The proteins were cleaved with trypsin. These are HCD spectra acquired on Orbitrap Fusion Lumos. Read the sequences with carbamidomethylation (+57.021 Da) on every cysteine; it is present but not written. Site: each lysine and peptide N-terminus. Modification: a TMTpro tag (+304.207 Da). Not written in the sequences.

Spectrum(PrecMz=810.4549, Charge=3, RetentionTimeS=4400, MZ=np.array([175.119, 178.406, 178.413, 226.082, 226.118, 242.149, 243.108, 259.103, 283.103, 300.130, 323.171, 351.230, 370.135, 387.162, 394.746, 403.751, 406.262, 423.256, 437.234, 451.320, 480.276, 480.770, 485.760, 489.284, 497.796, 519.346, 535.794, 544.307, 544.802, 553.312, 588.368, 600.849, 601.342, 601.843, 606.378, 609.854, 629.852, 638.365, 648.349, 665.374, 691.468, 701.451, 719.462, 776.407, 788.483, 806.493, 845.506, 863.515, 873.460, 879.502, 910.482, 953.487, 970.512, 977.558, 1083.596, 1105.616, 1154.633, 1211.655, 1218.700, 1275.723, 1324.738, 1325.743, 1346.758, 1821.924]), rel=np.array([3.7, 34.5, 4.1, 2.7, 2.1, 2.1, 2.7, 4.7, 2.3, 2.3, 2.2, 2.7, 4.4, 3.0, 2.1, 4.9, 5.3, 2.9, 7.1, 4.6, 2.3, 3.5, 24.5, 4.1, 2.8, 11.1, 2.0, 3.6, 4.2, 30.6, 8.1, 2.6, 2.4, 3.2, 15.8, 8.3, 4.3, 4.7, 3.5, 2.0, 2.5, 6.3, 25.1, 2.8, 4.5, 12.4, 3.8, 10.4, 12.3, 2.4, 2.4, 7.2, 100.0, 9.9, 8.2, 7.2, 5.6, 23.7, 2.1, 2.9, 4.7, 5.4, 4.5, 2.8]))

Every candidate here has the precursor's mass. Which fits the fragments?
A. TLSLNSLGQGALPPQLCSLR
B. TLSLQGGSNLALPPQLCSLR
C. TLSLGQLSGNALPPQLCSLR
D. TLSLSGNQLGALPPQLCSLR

D - TLSLSGNQLGALPPQLCSLR.

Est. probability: 0.99
Identified fragments:
175.119: y1
226.118: int PQ
242.149: int QL
243.108: int NQ
259.103: int SGN
300.130: int GNQ
323.171: int PPQ
387.162: int SGNQ
406.262: b1
437.234: y7²⁺
485.760: y8²⁺
519.346: b2
588.368: b3-H2O
606.378: b3
648.349: y5
691.468: a4
701.451: b4-H2O
719.462: b4
776.407: y6
788.483: b5-H2O
806.493: b5
845.506: b6-H2O
863.515: b6
873.460: y7
953.487: y8-NH3
970.512: y8
977.558: b7
1083.596: y9
1105.616: b8
1154.633: y10
1211.655: y11
1218.700: b9
1275.723: b10
1324.738: y12
1325.743: y12 M+1
1346.758: b11